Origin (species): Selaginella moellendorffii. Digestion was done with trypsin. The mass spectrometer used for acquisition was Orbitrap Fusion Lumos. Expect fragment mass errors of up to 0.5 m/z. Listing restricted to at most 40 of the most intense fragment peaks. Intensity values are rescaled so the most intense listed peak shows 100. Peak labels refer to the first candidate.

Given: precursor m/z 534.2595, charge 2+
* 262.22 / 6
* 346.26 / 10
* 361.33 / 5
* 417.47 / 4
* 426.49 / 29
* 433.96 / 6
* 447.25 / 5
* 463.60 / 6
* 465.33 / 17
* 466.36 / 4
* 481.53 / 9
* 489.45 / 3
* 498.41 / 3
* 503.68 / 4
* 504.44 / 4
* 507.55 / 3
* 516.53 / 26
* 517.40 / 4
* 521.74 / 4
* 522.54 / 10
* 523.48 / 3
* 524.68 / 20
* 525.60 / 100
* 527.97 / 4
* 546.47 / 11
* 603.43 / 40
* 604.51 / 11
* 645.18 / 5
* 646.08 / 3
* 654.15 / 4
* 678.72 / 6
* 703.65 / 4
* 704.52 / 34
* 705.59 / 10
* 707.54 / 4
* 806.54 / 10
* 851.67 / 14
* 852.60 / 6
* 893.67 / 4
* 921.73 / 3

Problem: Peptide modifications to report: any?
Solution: No, there is none to report.

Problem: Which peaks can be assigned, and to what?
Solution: y2 262.22, y3 361.33, y4 489.45, y5 546.47, y6 603.43, y7 704.52, y8 851.67, y8(2+) 426.49, b4 465.33, b5 522.54, b7 707.54, b8 806.54, b9 893.67, b3-H2O 346.26, b4-H2O 447.25, b5-H2O 504.44, precursor-H2O(2+) 525.60, b4 13C 466.36, b5 13C 523.48, y6 13C 604.51, y7 13C 705.59, y8 13C 852.60

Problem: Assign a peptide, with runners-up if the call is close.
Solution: {"DTFTGGQVSR": "near certain"}

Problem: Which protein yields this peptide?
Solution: NAD(P)-binding domain-containing protein (SELMODRAFT_99168, D8RQE1), residues 249 to 258 (shared; other genes: 1).

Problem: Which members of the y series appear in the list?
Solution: y2, y3, y4, y5, y6, y7 and y8.